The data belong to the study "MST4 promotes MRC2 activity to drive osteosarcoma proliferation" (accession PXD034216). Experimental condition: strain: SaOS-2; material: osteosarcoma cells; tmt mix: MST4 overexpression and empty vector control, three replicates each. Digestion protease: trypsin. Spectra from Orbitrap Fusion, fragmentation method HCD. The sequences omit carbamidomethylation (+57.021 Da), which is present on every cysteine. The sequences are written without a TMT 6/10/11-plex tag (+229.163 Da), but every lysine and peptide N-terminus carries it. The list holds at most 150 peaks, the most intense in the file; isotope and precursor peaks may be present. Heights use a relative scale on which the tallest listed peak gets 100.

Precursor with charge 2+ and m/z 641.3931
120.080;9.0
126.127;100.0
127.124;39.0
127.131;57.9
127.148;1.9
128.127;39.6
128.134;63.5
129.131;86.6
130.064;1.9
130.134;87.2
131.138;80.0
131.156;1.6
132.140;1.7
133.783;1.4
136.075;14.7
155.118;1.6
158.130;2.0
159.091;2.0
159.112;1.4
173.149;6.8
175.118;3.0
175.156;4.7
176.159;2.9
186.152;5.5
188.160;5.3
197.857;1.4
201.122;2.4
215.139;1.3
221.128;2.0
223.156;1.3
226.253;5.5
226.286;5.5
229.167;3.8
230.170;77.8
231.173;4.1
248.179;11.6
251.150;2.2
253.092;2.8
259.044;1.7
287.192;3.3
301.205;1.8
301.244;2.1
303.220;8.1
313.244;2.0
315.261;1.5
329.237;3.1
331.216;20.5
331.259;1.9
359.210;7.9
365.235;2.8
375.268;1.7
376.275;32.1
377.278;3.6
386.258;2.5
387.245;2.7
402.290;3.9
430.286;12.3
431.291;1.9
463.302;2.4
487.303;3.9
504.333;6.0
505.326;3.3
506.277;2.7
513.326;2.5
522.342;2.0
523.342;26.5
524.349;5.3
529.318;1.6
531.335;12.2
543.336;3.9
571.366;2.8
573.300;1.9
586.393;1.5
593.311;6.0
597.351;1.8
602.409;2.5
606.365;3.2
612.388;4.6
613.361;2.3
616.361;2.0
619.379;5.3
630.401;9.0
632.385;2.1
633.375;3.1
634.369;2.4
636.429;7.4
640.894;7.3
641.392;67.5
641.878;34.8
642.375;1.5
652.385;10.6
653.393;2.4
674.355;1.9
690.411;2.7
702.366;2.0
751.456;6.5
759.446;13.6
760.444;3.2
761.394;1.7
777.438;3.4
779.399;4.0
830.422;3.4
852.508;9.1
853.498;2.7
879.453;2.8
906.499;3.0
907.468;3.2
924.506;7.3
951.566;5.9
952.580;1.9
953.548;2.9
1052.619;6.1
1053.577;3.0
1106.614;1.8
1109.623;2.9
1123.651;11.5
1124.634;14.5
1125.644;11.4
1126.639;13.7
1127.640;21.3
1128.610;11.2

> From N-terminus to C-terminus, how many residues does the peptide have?
7 amino acid residues.

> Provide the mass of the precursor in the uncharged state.
Neutral mass = 2 × (m/z − 1.00728) = 1280.772 Da.

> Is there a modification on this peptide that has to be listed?
Negative.

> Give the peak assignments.
120.080 -> F immonium; 126.127 -> tag reporter; 127.124 -> tag reporter; 127.131 -> tag reporter; 128.127 -> tag reporter; 128.134 -> tag reporter; 129.131 -> tag reporter; 130.134 -> tag reporter; 131.138 -> tag reporter; 132.140 -> tag reporter isotope; 230.170 -> whole tag; 231.173 -> whole tag isotope; 303.220 -> a1; 331.216 -> b1; 376.275 -> y1; 377.278 -> y1 isotope; 402.290 -> a2; 430.286 -> b2; 431.291 -> b2 isotope; 513.326 -> b3-H2O; 523.342 -> y2; 524.349 -> y2 isotope; 531.335 -> b3; 602.409 -> a4; 612.388 -> b4-H2O; 630.401 -> b4; 632.385 -> parent-H2O²⁺; 634.369 -> y3-H2O; 641.392 -> parent²⁺; 652.385 -> y3; 653.393 -> y3 isotope; 751.456 -> y4; 759.446 -> b5; 760.444 -> b5 isotope; 852.508 -> y5; 906.499 -> b6; 951.566 -> y6

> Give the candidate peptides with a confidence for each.
TVTVEFK (99%)

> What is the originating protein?
Protein transport protein Sec24C (SEC24C, P53992), residues 788 to 794.

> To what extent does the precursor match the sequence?
Computed m/z 641.3946, giving -2.3 ppm error.

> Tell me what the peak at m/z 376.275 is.
The ion y1 accounts for m/z 376.275: the last residue (K), charge 1+.